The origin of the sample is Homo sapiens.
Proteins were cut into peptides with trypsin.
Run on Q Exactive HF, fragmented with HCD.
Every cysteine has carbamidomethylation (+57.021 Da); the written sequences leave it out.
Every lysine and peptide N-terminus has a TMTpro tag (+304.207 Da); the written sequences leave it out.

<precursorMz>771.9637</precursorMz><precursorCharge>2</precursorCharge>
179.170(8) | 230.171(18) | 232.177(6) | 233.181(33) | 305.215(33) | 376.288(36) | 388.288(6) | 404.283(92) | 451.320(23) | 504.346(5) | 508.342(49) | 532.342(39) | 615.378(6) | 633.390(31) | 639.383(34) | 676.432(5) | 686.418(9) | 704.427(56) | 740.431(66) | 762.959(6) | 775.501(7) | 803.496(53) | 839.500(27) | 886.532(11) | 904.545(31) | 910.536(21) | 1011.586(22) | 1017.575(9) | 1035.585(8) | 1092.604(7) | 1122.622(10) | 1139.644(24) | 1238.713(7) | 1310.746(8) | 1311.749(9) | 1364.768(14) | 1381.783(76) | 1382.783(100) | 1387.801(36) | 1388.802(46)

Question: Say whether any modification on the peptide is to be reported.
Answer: None to report.

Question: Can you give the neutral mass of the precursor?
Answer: Take the m/z, subtract 1.00728, multiply what remains by 2, and you get 1541.913 Da.

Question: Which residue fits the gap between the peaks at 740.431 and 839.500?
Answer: A residue mass of 99.068, that of valine (V), matches the observed gap of 99.069.

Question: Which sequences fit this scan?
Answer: VQTAVTMGK, 99%

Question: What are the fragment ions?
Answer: 451.320 y1, 508.342 y2, 639.383 y3, 740.431 y4, 839.500 y5, 910.536 y6, 1011.586 y7, 1139.644 y8, 404.283 b1, 532.342 b2, 633.390 b3, 704.427 b4, 803.496 b5, 904.545 b6, 1035.585 b7, 1092.604 b8, 1122.622 y8-NH3, 615.378 b3-H2O, 686.418 b4-H2O, 886.532 b6-H2O, 1017.575 b7-H2O, 376.288 a1, 504.346 a2, 676.432 a4, 775.501 a5, 762.959 p-H2O^2, 305.215 cleaved tag

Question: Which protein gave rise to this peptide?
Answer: Charged multivesicular body protein 1b (CHMP1B, Q7LBR1), residues 79 to 87.

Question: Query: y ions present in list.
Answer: y1, y2, y3, y4, y5, y6, y7 and y8.

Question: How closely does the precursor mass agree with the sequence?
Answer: The theoretical m/z is 771.9621, which gives an error of +2.1 ppm.